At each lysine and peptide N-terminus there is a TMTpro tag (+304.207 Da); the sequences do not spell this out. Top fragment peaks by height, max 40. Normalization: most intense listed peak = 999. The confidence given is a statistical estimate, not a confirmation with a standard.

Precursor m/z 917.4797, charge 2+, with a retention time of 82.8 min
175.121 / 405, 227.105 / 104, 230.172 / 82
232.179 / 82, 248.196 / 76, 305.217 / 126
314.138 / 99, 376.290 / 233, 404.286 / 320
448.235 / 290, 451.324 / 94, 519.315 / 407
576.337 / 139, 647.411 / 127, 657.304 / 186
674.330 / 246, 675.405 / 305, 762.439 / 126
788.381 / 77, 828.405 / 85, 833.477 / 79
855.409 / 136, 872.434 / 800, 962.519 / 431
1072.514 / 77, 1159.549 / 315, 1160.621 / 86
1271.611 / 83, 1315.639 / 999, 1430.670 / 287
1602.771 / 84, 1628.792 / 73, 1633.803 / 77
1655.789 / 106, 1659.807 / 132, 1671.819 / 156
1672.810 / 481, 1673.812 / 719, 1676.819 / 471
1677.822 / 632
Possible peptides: {"VDGVSAEPTPESWR": "99%"}
Chemical formula: C74[13C]7H125N19[15N]2O27 | Calculated monoisotopic mass: 1832.9229 Da | Matched intensity: 64% | Backbone bonds with an ion: 10 of 13 | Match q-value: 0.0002 | From protein: Long-chain fatty acid transport protein 2 (Slc27a2, O35488) | Location: 198-211 | Taxon: Mus musculus | Order taken from the database: P8-T9, P10-E11, S12-W13
Assignments: 175.121 [y1], 227.105 [int EP], 305.217 [cleaved tag], 314.138 [int PES], 376.290 [a1], 404.286 [b1], 448.235 [y3], 519.315 [b2], 576.337 [b3], 647.411 [a4], 657.304 [y5-NH3], 674.330 [y5], 675.405 [b4], 762.439 [b5], 833.477 [b6], 855.409 [y7-NH3], 872.434 [y7], 962.519 [b7], 1072.514 [y9], 1159.549 [y10], 1160.621 [b9], 1315.639 [y12], 1430.670 [y13]

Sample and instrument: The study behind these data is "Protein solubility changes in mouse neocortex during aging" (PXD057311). Organism of origin: Mus musculus. Conditions of this sample: run type: fraction series; material: neocortex; fraction: basic pH fraction 42. The proteins underwent trypsin digestion. Acquisition: HCD on Orbitrap Exploris 480.